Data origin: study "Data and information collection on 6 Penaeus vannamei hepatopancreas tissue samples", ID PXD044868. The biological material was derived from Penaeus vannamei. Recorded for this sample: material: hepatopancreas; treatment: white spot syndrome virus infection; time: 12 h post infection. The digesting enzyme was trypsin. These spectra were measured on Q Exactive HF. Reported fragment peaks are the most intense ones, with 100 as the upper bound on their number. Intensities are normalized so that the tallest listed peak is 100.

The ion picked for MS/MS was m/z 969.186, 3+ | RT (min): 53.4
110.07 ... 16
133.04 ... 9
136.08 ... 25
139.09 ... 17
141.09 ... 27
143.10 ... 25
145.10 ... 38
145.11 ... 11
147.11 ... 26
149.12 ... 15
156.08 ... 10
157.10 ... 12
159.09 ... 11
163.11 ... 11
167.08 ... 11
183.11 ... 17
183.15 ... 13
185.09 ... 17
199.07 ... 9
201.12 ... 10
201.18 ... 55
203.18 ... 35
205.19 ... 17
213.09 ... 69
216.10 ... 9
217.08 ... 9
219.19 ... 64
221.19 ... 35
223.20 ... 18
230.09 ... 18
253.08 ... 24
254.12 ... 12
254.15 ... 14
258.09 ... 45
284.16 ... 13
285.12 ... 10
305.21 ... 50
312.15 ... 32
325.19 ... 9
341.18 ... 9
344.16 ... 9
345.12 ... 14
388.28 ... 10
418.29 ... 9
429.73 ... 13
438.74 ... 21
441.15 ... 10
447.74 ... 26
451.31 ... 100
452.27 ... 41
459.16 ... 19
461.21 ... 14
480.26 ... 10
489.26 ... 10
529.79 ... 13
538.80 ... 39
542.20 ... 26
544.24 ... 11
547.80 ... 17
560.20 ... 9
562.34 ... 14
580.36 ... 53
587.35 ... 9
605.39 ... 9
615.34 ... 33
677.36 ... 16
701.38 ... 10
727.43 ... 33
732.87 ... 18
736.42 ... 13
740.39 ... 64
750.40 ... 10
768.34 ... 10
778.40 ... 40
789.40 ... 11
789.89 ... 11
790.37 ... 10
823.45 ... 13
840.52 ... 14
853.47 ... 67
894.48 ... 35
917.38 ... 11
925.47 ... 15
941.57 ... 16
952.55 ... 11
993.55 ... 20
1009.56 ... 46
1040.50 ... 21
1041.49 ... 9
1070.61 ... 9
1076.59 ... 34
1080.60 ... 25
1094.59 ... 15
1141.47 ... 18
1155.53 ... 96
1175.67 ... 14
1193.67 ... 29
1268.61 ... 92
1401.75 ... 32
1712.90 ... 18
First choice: K(+304.21)SSESAVTVPDVPSFETLFEK(+304.21) 99%
Bond coverage: 13 of 20; Observed mass: 2904.536 Da
Ions assigned:
- int. VPS, 284.16
- int. VPD, 312.15
- b(6)-H2O^2, 438.74
- b(6)^2, 447.74
- y(1), 451.31
- int. PSFE, 461.21
- b(8)-H2O^2, 538.80
- b(8)^2, 547.80
- y(2)-H2O, 562.34
- y(2), 580.36
- y(9)^2, 701.38
- y(3), 727.43
- b(4), 736.42
- b(5), 823.45
- y(4), 840.52
- b(6), 894.48
- y(5), 941.57
- b(7), 993.55
- y(6), 1070.61
- b(8)-H2O, 1076.59
- b(8), 1094.59
- b(9)-H2O, 1175.67
- b(9), 1193.67
- y(9), 1401.75
- y(12), 1712.90